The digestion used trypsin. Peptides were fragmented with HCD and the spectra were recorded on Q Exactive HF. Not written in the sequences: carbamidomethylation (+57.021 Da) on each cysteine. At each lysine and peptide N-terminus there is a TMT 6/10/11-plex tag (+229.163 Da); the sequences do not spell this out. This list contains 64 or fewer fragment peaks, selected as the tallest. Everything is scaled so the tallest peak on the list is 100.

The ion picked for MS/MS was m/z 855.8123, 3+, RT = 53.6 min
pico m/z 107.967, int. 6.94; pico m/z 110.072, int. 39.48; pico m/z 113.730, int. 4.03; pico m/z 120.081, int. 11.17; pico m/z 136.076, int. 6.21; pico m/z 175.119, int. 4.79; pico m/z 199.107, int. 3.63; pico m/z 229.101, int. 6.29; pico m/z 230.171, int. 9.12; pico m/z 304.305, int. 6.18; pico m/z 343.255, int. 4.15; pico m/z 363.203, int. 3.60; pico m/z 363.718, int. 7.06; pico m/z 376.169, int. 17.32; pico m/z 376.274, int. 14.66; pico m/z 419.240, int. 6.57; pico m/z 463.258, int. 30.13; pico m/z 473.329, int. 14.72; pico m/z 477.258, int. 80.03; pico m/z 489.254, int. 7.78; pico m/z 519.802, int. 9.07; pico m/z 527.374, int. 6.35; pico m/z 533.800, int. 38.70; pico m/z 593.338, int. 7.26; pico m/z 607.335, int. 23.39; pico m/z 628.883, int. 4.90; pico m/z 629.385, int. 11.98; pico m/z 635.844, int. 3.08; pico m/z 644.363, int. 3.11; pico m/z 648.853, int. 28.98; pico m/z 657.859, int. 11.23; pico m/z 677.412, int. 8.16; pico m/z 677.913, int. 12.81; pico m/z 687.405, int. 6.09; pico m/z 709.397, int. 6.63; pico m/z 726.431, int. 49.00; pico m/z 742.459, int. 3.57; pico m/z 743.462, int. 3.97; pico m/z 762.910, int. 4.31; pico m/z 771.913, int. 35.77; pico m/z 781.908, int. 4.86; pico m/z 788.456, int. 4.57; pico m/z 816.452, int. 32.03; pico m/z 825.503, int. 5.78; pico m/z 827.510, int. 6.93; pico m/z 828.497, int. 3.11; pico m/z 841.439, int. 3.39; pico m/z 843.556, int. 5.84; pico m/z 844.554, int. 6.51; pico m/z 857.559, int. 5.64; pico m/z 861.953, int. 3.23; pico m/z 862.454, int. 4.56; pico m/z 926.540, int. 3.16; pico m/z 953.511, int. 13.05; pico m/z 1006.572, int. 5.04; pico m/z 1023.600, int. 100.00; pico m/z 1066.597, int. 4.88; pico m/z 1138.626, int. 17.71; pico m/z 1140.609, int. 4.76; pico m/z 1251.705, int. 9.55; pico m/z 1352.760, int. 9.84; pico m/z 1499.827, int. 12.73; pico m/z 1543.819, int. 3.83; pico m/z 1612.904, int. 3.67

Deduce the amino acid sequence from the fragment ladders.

Precursor neutral mass is 2564.415 Da (m/z 855.8123, charge state 3+).

Stepping through the y ions from the C-terminus, beginning from water plus a proton (19.018):
y1 175.119: +156.101 = R
y3 419.240: +244.121 = possibly F + P, or L/I + M
y5 629.385: +210.145 = possibly L/I + P
y6 726.431: +97.046 = P
y7 825.503: +99.072 = V
y8 926.540: +101.037 = T
y9 1023.600: +97.060 = P
y10 1138.626: +115.026 = D
y11 1251.705: +113.079 = L/I
y12 1352.760: +101.055 = T
y13 1499.827: +147.067 = F
y14 1612.904: +113.077 = L/I
Remainder from the last y ion to MH+: 952.52 = a gap that this step does not resolve

Beginning at a proton (1.007), read the b ions from the N-terminus:
b 527.374: +526.367 = a gap that this step does not resolve
b 687.405: +160.031 = C(+57.02)
b 816.452: +129.047 = E
b 953.511: +137.059 = H
b 1066.597: +113.086 = L/I

What the steps support is [526.367 Da]CEHLFTLDPTVP[210.145 Da][244.121 Da]R; they leave the rest open. L stands for leucine or isoleucine, which have the same mass.

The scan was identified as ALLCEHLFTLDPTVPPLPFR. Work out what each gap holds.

526.367 = [TMT6plex]-ALL (calculated 526.368)
210.145 = PL (calculated 210.137)
244.121 = PF (calculated 244.121)
Total: 2564.403 Da calculated, 2564.415 Da from the precursor.

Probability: 98%
Interpreted peaks: 110.072 is imm H, 120.081 is imm F, 175.119 is y1, 199.107 is internal PT, 230.171 is tag ion, 363.718 is y6^2, 419.240 is y3, 477.258 is b6^2, 527.374 is b3, 533.800 is b7^2, 607.335 is b8^2, 629.385 is y5, 648.853 is b9-H2O^2, 657.859 is b9^2, 687.405 is b4, 709.397 is y6-NH3, 726.431 is y6, 762.910 is b11-H2O^2, 771.913 is b11^2, 788.456 is a5, 816.452 is b5, 825.503 is y7, 861.953 is b13-H2O^2, 862.454 is b13-H2O^2 13C, 926.540 is y8, 953.511 is b6, 1006.572 is y9-NH3, 1023.600 is y9, 1066.597 is b7, 1138.626 is y10, 1251.705 is y11, 1352.760 is y12, 1499.827 is y13, 1612.904 is y14